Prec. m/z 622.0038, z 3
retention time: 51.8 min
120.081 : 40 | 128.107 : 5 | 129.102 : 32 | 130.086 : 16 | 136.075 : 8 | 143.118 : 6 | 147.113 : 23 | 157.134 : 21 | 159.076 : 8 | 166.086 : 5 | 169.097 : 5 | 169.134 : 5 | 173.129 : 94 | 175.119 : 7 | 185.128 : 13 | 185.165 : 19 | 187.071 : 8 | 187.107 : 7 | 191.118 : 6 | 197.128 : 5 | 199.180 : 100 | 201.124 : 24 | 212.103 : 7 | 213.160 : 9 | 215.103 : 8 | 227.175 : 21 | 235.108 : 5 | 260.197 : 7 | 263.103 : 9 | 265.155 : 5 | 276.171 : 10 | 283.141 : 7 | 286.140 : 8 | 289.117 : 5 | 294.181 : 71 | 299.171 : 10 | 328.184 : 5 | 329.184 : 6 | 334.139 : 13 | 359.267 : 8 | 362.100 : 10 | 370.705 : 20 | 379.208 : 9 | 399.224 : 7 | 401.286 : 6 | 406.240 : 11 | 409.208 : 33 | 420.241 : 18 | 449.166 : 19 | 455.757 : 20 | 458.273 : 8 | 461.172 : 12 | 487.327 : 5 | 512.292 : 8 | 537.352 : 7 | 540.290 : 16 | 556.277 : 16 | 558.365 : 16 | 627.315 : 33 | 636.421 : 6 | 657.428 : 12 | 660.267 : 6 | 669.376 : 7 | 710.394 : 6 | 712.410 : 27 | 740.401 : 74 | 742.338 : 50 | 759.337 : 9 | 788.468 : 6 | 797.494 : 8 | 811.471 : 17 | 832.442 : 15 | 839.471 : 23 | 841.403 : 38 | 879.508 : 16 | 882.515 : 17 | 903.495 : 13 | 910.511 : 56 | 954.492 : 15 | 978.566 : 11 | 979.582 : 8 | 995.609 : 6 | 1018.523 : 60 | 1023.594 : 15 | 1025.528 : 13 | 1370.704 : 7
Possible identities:
* TVTRPNAVALVDAFDFK, confident, 99%
Elemental formula: C85H134N22O25
Explained intensity: 66%
Bond coverage: 13 of 16
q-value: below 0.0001
Neutral mass: 1862.990 Da
Peptide ends: one end was not made by the enzyme
Order not fixed by the main ion series: T1-V2, T3-R4, P5-N6
Identified fragments: 173.129 -> a2; 740.401 -> b7; 294.181 -> y2; 910.511 -> b9; 742.338 -> y6; 120.081 -> immonium F; 841.403 -> y7; 627.315 -> y5; 409.208 -> y3; 129.102 -> y1-H2O; 712.410 -> a7; 201.124 -> b2; 147.113 -> y1; 839.471 -> b8; 157.134 -> internal AL-CO; 370.705 -> b7 2+; 455.757 -> b9 2+; 185.165 -> internal LV-CO; 449.166 -> internal DAFD; 420.241 -> b8 2+; 882.515 -> a9; 130.086 -> y1-NH3; 556.277 -> y4; 832.442 -> y15 2+; 954.492 -> y8; 1023.594 -> b10; 1025.528 -> y9; 334.139 -> internal DAF; 185.128 -> internal AL; 276.171 -> y2-H2O; 263.103 -> internal FD; 213.160 -> internal LV; 159.076 -> internal DA-CO; 458.273 -> b4; 187.071 -> internal DA; 286.140 -> internal VDA; 215.103 -> internal VD; 669.376 -> b6; 283.141 -> internal PNA; 187.107 -> internal VD-CO; 399.224 -> internal ALVD; 212.103 -> internal PN; 235.108 -> internal FD-CO; 328.184 -> internal LVD

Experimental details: The sample was sourced from Mus musculus. Recorded for this sample: material: kidney mitochondrial membranes; genotype: wild type; health: healthy; time: age 4-5 weeks. Proteolysis: trypsin. Instrument: Q Exactive HF; fragmentation: HCD.